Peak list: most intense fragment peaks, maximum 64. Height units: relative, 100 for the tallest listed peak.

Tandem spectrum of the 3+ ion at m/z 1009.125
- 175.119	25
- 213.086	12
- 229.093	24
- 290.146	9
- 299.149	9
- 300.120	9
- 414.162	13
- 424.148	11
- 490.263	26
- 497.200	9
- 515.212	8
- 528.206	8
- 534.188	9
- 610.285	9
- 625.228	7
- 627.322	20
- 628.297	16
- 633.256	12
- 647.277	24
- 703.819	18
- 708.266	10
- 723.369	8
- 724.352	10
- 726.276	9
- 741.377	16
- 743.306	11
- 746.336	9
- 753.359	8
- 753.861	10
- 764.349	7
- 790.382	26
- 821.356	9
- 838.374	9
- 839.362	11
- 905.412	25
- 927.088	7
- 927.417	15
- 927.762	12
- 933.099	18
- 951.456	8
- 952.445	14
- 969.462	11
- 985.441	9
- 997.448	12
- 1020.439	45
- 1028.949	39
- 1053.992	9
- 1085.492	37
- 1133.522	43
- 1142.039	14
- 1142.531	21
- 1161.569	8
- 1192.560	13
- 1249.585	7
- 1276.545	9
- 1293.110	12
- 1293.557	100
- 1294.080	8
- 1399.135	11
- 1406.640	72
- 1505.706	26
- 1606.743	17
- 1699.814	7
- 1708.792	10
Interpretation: GGNPDSNTLISDM(+15.99)TTVIC(+57.02)LDDYHSLDR, probability 99%
Molecular formula: C124H197N35O49S2; Calculated monoisotopic mass: 3024.3441 Da; Intensity explained: 81%; Bond coverage: 20 of 26; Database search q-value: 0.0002; Measured neutral mass: 3024.353 Da
Ion assignments: {"y_10+": 1293.557, "y_11+": 1406.640, "y_8+": 1020.439, "y_9+": 1133.522, "y_17++": 1028.949, "y_18++": 1085.492, "y_6+": 790.382, "y_12+": 1505.706, "y_4+": 490.263, "y_1+": 175.119, "y_7+": 905.412, "y_10++": 647.277, "b_3+": 229.093, "y_19++ iso1": 1142.531, "y_5+": 627.322, "y_24+++": 933.099, "y_11++": 703.819, "y_13+": 1606.743, "PDSNTL internal": 628.297, "y_19++": 1142.039, "b_10-NH3+": 952.445, "y_20++": 1192.560, "NPDS internal": 414.162, "y_22++": 1293.110, "PD internal": 213.086, "b_8+": 743.306, "b_10+": 969.462, "y_24++": 1399.135, "b_9-NH3+": 839.362, "b_5-NH3+": 424.148, "y_12++ iso1": 753.861, "y_5-NH3+": 610.285, "PDS internal": 300.120, "b_9-H2O+": 838.374, "y_2+": 290.146, "b_8-NH3+": 726.276, "y_16++": 985.441, "y_12++": 753.359, "b_10-H2O+": 951.456, "b_6+": 528.206, "PDSNT internal": 515.212, "b_7-NH3+": 625.228, "y_21++": 1249.585}

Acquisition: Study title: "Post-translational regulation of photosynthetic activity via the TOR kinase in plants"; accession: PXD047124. Organism: Nicotiana benthamiana. The sample was digested using trypsin. MS2 spectra: HCD, acquired on Q Exactive.